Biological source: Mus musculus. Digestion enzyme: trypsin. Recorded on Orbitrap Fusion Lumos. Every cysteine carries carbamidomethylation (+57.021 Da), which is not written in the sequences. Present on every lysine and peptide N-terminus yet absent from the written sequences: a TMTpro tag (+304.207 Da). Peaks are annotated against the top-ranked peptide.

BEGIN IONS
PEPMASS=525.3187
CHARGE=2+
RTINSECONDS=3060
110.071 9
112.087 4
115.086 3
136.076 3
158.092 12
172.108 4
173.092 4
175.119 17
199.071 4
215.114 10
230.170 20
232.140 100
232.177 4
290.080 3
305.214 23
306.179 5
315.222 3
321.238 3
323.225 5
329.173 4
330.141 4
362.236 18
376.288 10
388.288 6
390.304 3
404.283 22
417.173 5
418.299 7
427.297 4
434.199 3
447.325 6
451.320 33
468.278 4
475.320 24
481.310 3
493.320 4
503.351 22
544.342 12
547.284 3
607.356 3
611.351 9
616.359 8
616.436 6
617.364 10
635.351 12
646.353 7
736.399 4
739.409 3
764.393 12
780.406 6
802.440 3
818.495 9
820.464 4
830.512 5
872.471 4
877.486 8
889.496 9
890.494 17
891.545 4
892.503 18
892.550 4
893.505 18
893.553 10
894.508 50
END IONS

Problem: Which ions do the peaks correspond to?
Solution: immonium R-NH3 at 112.087, y1-NH3 at 158.092, y1 at 175.119, y2-NH3 at 215.114, y2 at 232.140, cleaved tag at 305.214, y3-NH3 at 330.141, a1 at 376.288, b1 at 404.283, y4-NH3 at 417.173, y4 at 434.199, b2 at 503.351, y5 at 547.284, b3 at 616.436, y6 at 646.353, b5 at 818.495

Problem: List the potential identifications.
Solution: VVISN(+0.98)GR 0.99

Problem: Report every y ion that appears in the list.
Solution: y1, y2, y4, y5 and y6.

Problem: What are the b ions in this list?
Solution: b1, b2, b3 and b5.